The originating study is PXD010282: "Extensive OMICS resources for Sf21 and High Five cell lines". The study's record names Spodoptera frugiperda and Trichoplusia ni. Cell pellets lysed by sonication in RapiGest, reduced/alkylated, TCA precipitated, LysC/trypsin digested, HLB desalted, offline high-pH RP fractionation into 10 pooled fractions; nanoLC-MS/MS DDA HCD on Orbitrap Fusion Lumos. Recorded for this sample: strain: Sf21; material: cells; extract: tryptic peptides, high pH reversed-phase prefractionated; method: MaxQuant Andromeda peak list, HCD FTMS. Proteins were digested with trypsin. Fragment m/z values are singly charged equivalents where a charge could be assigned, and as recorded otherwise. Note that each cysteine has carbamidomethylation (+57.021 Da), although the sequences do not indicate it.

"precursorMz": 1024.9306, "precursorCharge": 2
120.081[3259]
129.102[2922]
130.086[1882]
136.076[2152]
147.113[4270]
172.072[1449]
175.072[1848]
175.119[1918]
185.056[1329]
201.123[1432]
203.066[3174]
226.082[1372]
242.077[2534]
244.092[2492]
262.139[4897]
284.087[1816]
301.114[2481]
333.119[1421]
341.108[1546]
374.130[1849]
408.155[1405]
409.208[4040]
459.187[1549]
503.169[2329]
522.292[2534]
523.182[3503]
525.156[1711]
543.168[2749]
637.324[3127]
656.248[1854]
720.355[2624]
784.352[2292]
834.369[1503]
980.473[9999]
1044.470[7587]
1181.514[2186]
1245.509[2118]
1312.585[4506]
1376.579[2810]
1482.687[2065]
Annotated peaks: y1 +K at 147.113, y2 +D at 262.139, y3 +F at 409.208, y4 +L at 522.292, y5 +D at 637.324, y6 +M[Oxidation] at 784.352, y8 +PY at 1044.470, y10 +NW[Dioxidation] at 1376.579, b2 +DS at 203.066, b4 +GN at 374.130, b5 +E at 503.169, y1-H2O at 129.102, y1-NH3 at 130.086, y6-CH4SO at 720.355, y8-CH4SO at 980.473, y9-NH3 at 1245.509, y10-CH4SO at 1312.585, y12-CH4SO at 1482.687, b2-H2O at 185.056, b3-H2O at 242.077, b6-NH3 at 543.168, b7-NH3 at 656.248, a2 at 175.072, internal-GN at 172.072, internal-NE-H2O at 226.082, internal-NE at 244.092, internal-GNE at 301.114, internal-NW[Dioxidation] at 333.119, internal-PYM[Oxidation]D at 523.182, F immonium at 120.081, Y immonium at 136.076
Match: DSGNEGINW[Dioxidation]PYM[Oxidation]DLFDK
Probability correct: 90%
Elemental formula: C89H125N21O33S
Error: -0.1 ppm
Bonds covered: 11 of 16
From protein: Uncharacterized protein LOC118280646 isoform X1 (LOC118280646, A0A9R0DXE5)
Taxon: Spodoptera frugiperda
Observed mass: 2047.847 Da
Residues the ladder does not order: D1-S2, G3-N4, G6-I7, N8-W9, P10-Y11